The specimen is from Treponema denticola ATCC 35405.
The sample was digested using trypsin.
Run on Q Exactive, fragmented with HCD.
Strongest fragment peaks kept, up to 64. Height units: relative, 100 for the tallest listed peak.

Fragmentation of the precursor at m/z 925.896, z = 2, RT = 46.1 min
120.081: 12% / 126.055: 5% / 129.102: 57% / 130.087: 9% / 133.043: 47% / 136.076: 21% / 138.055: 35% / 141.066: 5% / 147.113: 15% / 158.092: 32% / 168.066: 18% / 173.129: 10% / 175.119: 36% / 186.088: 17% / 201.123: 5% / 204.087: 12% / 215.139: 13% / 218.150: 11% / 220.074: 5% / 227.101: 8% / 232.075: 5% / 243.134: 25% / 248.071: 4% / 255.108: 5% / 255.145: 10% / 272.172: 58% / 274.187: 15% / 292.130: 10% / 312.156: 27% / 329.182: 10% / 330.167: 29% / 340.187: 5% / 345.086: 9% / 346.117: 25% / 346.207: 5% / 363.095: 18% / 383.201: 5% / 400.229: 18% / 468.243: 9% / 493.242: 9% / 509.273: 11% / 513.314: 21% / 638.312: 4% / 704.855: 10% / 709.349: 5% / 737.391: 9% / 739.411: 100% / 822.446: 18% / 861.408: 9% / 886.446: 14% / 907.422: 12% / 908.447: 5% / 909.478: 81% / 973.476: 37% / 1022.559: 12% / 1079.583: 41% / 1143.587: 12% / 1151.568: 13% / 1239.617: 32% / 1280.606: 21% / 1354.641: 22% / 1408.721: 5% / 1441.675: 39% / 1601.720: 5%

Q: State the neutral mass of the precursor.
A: It is 1849.777 Da, since (m/z − 1.00728) × 2 gives that value.

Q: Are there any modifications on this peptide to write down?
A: Yes, this peptide has carbamidomethylation on C3, carbamidomethylation on C6 and oxidation on M10.

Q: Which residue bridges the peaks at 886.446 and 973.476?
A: Difference 87.030, in line with serine (S) (residue mass 87.032).

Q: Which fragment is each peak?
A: 133.043 is imm C(cam); 158.092 is a2; 175.119 is y1; 186.088 is b2; 255.145 is y2-17; 272.172 is y2; 340.187 is int PEL; 345.086 is int C[Carbamidomethyl]SD-18; 346.117 is b3; 363.095 is int C[Carbamidomethyl]SD; 383.201 is y3-17; 400.229 is y3; 468.243 is int PELQ; 513.314 is y4; 739.411 is y6; 822.446 is y7-64; 886.446 is y7; 909.478 is y8-64; 973.476 is y8; 1022.559 is y9-64; 1079.583 is y10-64; 1143.587 is y10; 1239.617 is y11-64; 1354.641 is y12-64; 1441.675 is y13-64

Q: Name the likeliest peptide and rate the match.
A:
1. NAC[Carbamidomethyl]SDC[Carbamidomethyl]GISM[Oxidation]PELQPR	confident, 99%

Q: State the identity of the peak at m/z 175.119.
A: The ion y1 gives the peak at m/z 175.119; it corresponds to the last residue (R), charge 1+.

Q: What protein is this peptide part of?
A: UvrABC system protein A (uvrA, Q73NZ0), residues 262 to 277.